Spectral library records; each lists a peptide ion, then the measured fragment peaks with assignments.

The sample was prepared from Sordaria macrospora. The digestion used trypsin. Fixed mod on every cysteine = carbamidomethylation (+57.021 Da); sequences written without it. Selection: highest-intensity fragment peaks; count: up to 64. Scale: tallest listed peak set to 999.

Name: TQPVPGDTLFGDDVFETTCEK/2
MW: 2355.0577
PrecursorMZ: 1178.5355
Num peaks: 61
169.133 275 int. PV-CO
195.076 96
197.128 99 int. PV
202.119 35 a2
212.103 38 b2-H2O
213.086 13 b2-NH3
230.113 715 b2
270.108 141 int. PGD
276.154 12 y2
284.159 41
301.839 27
309.154 12 b3-H2O
327.166 150 b3
343.161 12
353.145 42
371.154 44 int. PGDT
398.237 54 a4
408.223 47 b4-H2O
409.207 31 b4-NH3
417.178 12
426.233 113 b4
436.184 48 y3
456.245 49
466.229 76 int. PVPGD
484.240 64 int. PGDTL
537.238 58 y4
603.314 26
613.300 17
631.306 67 int. PGDTLF
638.280 113 y5
647.295 12
767.325 114 y6
803.345 52
914.393 166 y7
918.375 43
956.909 42 y17-H2O^2+
965.920 514 y17^2+
966.410 83
999.451 27
1013.456 123 y8
1017.443 35
1063.978 48 y19^2+
1128.486 125 y9
1164.498 20
1243.495 57
1293.545 58
1300.534 392 y11
1301.510 44
1447.608 386 y12
1448.573 41
1477.644 12
1560.684 128 y13
1661.740 149 y14
1776.718 48
1784.693 25
1832.731 56
1833.674 14
1911.827 117
1929.820 999
1930.772 136
2125.954 100
Reliability: very strong

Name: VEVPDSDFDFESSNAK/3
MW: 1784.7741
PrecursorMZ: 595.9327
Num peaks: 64
129.102 152 y1-H2O
130.086 54 y1-NH3
136.076 179
141.102 148
147.112 103 y1
169.097 66
175.119 79
181.061 87
196.731 55
201.123 310 a2
207.112 75
213.087 180 int. PD
218.150 122 y2
229.118 872 b2
235.107 228 int. DF-CO
249.124 102 int. FE-CO
262.086 70
263.102 197 int. DF
272.174 87
277.118 88 int. FE
282.109 55 int. PDS-H2O
300.118 131 int. PDS
315.167 68 y3-NH3
317.175 100
328.188 142 b3
332.195 114 y3
360.150 69 int. SSNA
369.176 62
397.134 187
415.146 868 int. PDSD
419.228 252 y4
490.277 159
506.256 999 y5
514.213 150
555.274 66
562.211 81 int. PDSDF
563.787 111
587.278 83
604.366 51
617.288 197 y6-H2O
635.300 661 y6
636.293 86
642.428 64
659.229 135
677.243 668 int. PDSDFD
691.374 77
722.383 90
729.800 56 y13^2+
742.313 134
743.471 115
776.302 94
782.367 591 y7
814.510 141
865.529 102
879.378 53 y8-H2O
886.449 56
890.476 185
897.391 450 y8
929.530 144
977.566 71
1004.421 96 b9
1044.462 93 y9
1246.520 62 y11
1361.534 51 y12
Reliability: very strong